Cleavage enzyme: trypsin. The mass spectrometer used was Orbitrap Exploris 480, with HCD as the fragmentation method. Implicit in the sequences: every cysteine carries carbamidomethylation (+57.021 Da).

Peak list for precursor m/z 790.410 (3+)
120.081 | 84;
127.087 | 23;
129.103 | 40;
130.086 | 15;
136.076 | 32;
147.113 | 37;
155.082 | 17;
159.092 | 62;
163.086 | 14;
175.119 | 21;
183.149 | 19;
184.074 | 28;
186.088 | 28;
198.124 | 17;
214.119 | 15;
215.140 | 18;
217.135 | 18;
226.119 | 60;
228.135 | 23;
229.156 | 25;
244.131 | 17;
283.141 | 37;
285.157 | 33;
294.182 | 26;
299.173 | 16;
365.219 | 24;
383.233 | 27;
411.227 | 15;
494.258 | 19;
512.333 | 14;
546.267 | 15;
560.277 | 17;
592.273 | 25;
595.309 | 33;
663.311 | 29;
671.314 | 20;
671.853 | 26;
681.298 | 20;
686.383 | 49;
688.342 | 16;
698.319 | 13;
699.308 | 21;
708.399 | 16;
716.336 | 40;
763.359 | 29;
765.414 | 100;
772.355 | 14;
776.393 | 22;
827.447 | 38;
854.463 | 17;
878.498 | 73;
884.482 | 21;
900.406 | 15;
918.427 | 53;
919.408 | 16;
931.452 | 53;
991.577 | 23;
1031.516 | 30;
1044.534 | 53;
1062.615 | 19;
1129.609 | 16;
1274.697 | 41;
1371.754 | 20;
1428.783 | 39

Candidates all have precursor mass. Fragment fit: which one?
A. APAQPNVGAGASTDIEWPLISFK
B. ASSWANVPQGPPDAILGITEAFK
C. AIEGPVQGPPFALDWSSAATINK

Select B (ASSWANVPQGPPDAILGITEAFK).

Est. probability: 99%
Identified fragments: 120.081 imm(F); 127.087 int GP-CO; 129.103 y1-H2O; 130.086 y1-NH3; 147.113 y1; 155.082 int GP; 159.092 imm(W); 186.088 int AN; 198.124 int PQ-CO; 214.119 int NV; 215.140 int IT; 226.119 int PQ; 283.141 int PQG; 285.157 int ANV; 294.182 y2; 365.219 y3; 494.258 y4; 592.273 int PQGPPD; 595.309 y5; 686.383 y13^2+; 688.342 a7; 699.308 b7-NH3; 708.399 y6; 716.336 b7; 765.414 y7; 827.447 y16^2+; 878.498 y8; 991.577 y9; 1062.615 y10; 1274.697 y12; 1371.754 y13; 1428.783 y14